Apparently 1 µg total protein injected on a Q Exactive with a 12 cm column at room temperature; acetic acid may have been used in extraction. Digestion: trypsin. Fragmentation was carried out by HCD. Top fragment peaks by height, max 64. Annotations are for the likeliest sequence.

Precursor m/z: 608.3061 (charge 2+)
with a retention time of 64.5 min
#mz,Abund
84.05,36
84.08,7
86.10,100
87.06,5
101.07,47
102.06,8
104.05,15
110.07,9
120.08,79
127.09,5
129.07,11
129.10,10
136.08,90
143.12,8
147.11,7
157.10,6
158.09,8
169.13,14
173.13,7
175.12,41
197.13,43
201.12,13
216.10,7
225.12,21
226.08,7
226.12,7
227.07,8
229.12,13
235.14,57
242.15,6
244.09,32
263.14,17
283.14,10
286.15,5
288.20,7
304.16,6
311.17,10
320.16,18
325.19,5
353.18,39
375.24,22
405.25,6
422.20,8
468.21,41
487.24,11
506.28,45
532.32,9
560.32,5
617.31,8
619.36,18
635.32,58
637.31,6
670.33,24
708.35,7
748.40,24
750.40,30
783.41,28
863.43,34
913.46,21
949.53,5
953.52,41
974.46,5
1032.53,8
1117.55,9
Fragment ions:
84.05  a1
86.10  imm(L/I)
101.07  imm(Q)
102.06  imm(E)
104.05  imm(M)
158.09  y1-17
173.13  internal SL-28
175.12  y1
197.13  a2
201.12  internal SL
216.10  internal QD-28
225.12  b2
229.12  internal DL
242.15  internal IQ
244.09  internal QD
288.20  y2
325.19  a3
353.18  b3
375.24  y3
468.21  b4
487.24  y8-18^2+
506.28  y4
617.31  y5-18
635.32  y5
748.40  y6
863.43  y7
974.46  y8-17
Peptide matches:
1) (pyro)-QIQDLEMSLR	99%
PTMs: cyclisation to pyroglutamate on the N-terminus; Formula: C51H86N14O18S; Calculated mass: 1214.5965 Da; Error: +0.9 ppm; Explained intensity: 53%; Backbone bonds with an ion: 8 of 9; Observed mass: 1214.598 Da; Order taken from the database: Q1-I2
Likely co-fragmented peptide: YVGILGYFQR/2 at m/z 608.33, with b2 263.14, b3 320.16, y5 670.33, y6 783.41, y8 953.52